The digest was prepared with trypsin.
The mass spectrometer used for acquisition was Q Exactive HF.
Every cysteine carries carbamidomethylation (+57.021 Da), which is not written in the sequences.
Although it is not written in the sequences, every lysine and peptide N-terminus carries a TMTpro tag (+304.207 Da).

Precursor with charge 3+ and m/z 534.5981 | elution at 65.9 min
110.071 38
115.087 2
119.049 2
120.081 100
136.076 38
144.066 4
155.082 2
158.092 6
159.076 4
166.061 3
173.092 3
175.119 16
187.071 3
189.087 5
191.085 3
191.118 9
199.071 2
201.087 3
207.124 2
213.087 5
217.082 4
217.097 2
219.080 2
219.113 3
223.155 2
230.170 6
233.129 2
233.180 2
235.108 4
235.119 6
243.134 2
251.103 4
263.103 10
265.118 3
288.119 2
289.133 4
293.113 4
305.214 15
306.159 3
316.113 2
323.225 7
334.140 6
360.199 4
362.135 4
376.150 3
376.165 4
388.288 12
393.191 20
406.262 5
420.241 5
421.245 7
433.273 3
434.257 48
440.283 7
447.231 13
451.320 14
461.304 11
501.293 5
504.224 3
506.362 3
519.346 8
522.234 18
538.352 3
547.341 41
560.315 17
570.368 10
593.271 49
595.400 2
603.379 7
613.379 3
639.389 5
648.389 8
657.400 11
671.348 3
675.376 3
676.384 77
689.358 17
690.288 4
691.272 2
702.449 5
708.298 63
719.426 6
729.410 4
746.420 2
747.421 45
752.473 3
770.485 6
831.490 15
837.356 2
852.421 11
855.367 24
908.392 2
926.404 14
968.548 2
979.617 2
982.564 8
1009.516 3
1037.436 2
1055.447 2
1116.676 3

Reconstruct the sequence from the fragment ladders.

Precursor: m/z 534.5981; charge: 3+; neutral mass: 1600.772 Da.

y ions in order from the C-terminus, measured from water plus a proton (19.018):
y1 175.119: +156.101 = R
y2 306.159: +131.040 = M
y3 393.191: +87.032 = S
y4 522.234: +129.043 = E
y5 593.271: +71.037 = A
y6 708.298: +115.027 = D
y7 855.367: +147.069 = F
y8 926.404: +71.037 = A
y9 1055.447: +129.043 = E
End of the y ladder to MH+: 546.33 = a gap that may be E + L/I, after taking off the terminal +304.21 (this step gives no order)

b-ion ladder, read starting at the N-terminus, from a single proton (1.007):
b1 434.257: +433.250 = E with the terminal +304.21
b2 547.341: +113.084 = L/I
b3 676.384: +129.043 = E
b4 747.421: +71.037 = A
b6 1009.516: +262.095 = a gap that may be D + F, or M + M (this step gives no order)

EIEAFDAESMR, calculated mass 1600.773 Da, is the peptide that was matched. These steps cannot tell L from I.

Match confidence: 0.99
Fragment matches:
120.08: Imm-F
676.38: b3
708.30: y6
593.27: y5
434.26: b1
747.42: b4
547.34: b2
855.37: y7
393.19: y3
522.23: y4
175.12: y1
305.21: intact tag
926.40: y8
263.10: internal-FD
191.12: internal-AF-CO
648.39: a3
519.35: a2
719.43: a4
158.09: y1-NH3
334.14: internal-AFD
406.26: a1
189.09: internal-ES-CO
159.08: internal-DA-CO
289.13: y2-NH3
217.08: internal-ES
690.29: y6-H2O
376.17: y3-NH3
729.41: b4-H2O
235.11: internal-FD-CO
219.11: internal-AF
306.16: y2
504.22: y4-H2O
173.09: internal-EA-CO
201.09: internal-EA
191.09: internal-SM-CO
1009.52: b6
187.07: internal-DA
199.07: internal-ES-H2O
691.27: y6-NH3
1055.45: y9
288.12: internal-AES
219.08: internal-SM
243.13: internal-IE
316.11: internal-DAE
1037.44: y9-H2O
837.36: y7-H2O
908.39: y8-H2O